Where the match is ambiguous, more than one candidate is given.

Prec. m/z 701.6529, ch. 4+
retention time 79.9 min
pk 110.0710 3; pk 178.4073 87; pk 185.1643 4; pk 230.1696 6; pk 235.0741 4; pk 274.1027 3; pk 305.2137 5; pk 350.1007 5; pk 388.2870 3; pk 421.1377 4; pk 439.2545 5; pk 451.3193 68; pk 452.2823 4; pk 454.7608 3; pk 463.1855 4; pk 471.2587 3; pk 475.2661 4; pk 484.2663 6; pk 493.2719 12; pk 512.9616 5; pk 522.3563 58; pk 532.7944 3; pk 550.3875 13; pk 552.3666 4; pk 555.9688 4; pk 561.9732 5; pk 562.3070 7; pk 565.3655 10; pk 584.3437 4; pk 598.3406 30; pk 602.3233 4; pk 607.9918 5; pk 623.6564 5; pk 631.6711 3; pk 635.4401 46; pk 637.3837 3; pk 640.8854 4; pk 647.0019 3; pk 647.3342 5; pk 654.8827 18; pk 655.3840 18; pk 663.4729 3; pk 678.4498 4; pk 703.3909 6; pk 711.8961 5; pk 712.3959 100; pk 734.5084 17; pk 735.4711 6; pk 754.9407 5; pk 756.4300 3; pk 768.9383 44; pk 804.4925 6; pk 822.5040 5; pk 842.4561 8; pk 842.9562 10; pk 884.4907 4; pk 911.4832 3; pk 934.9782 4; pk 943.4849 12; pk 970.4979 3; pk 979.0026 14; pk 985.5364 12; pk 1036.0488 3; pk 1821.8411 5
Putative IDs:
* [TMTpro]-NVHTQTPLLDLM[Oxidation]SDALVLAK[TMTpro] 0.99
Modifications: a TMTpro tag on the N-terminus, oxidation on M12 and a TMTpro tag on K20 | Calculated monoisotopic mass: 2802.5810 Da | Mass error: +0.5 ppm | Intensity explained: 69% | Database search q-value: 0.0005 | Protein's organism: Homo sapiens | Measured neutral mass: 2802.582 Da | Termini: one end was not made by the enzyme | Residues whose order the peaks leave open: N1-H3, P7-L8, S13-D14
Ions assigned:
110.0710,imm H
235.0741,int M[Oxidation]S
274.1027,int SDA
305.2137,cleaved tag
350.1007,int M[Oxidation]SD
421.1377,int M[Oxidation]SDA
439.2545,int PLLD
451.3193,y1
463.1855,int DLM[Oxidation]S
484.2663,b6-18^2
493.2719,b6^2
522.3563,y2
532.7944,b7-18^2
598.3406,b8^2
635.4401,y3
654.8827,b9^2
655.3840,b3
703.3909,b10-18^2
712.3959,b10^2
734.5084,y4
756.4300,b4
768.9383,b11^2
842.4561,b12^2
842.9562,b12^2 isotope
884.4907,b5
934.9782,b14-17^2
943.4849,b14^2
970.4979,b15-17^2
979.0026,b15^2
985.5364,b6

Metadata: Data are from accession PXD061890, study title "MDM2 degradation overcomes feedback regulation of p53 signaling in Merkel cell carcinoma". Organism(s): Homo sapiens. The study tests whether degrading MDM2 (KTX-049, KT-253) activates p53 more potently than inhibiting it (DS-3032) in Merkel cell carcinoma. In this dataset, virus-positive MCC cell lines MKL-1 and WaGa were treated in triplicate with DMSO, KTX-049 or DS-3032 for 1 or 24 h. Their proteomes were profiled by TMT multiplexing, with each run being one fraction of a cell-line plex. The sample was digested using trypsin. Mass spectrometer: Orbitrap Fusion Lumos. Fragmentation method: HCD.